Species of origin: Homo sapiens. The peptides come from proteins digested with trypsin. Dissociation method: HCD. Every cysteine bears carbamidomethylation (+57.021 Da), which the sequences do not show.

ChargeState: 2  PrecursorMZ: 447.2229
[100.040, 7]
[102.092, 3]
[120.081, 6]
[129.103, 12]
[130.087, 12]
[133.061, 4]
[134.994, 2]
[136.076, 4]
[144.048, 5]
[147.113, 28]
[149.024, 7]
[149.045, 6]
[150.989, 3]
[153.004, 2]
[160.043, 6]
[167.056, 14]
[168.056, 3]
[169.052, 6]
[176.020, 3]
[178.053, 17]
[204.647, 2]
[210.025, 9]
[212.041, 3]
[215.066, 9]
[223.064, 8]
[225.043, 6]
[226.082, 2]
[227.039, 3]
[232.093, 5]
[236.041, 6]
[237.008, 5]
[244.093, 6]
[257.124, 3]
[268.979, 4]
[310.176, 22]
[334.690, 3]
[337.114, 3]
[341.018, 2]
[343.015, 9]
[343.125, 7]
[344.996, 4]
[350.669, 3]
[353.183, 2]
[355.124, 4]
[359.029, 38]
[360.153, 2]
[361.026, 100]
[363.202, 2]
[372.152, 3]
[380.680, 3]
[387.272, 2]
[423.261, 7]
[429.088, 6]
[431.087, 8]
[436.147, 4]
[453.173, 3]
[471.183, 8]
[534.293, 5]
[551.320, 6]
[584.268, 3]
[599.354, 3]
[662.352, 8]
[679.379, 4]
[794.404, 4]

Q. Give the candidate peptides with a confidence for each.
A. [Acetyl]-GDQQLYK - firm, 99%

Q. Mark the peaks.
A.
| m/z | ion |
|---|---|
| 147.11 | y1 |
| 310.18 | y2 |
| 423.26 | y3 |
| 551.32 | y4 |
| 679.38 | y5 |
| 794.40 | y6 |
| 100.04 | b1 |
| 215.07 | b2 |
| 343.13 | b3 |
| 471.18 | b4 |
| 584.27 | b5 |
| 129.10 | y1-H2O |
| 130.09 | y1-NH3 |
| 534.29 | y4-NH3 |
| 662.35 | y5-NH3 |
| 453.17 | b4-H2O |
| 372.15 | internal-DQQ |
| 136.08 | immonium Y |

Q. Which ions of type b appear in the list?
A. b1, b2, b3, b4 and b5.